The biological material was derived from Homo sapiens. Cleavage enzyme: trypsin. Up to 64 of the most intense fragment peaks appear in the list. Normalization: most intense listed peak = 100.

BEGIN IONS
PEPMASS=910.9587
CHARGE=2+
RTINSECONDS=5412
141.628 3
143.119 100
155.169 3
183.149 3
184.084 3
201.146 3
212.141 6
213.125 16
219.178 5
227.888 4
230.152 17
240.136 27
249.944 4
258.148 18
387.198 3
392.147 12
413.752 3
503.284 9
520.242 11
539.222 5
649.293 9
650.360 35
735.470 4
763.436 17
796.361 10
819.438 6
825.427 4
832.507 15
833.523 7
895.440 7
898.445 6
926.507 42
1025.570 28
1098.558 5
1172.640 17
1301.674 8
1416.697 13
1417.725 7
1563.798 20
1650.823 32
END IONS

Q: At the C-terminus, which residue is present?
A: The residue is lysine (K).

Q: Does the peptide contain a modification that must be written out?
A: Yes, the peptide is modified: carbamidomethylation on the N-terminus.

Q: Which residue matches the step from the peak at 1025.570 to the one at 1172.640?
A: For a gap of 147.070, the match is phenylalanine (F), with residue mass 147.068.

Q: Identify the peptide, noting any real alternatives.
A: [Carbamidomethyl]-ISFDEFVYIFQEVK 0.85

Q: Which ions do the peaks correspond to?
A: 143.119 -> a1, 230.152 -> a2, 240.136 -> b2-H2O, 258.148 -> b2, 387.198 -> b3-H2O, 392.147 -> int FDE, 503.284 -> y4, 520.242 -> b4, 649.293 -> b5, 650.360 -> y5, 763.436 -> y6, 796.361 -> b6, 895.440 -> b7, 926.507 -> y7, 1025.570 -> y8, 1172.640 -> y9, 1301.674 -> y10, 1416.697 -> y11, 1563.798 -> y12, 1650.823 -> y13

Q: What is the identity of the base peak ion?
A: The ion a1 accounts for m/z 143.119: the first residue (I), charge 1+, minus CO.

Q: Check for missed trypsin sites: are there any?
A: Missed cleavages: none.

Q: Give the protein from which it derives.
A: Plastin-3 (PLS3, P13797), residues 72 to 85.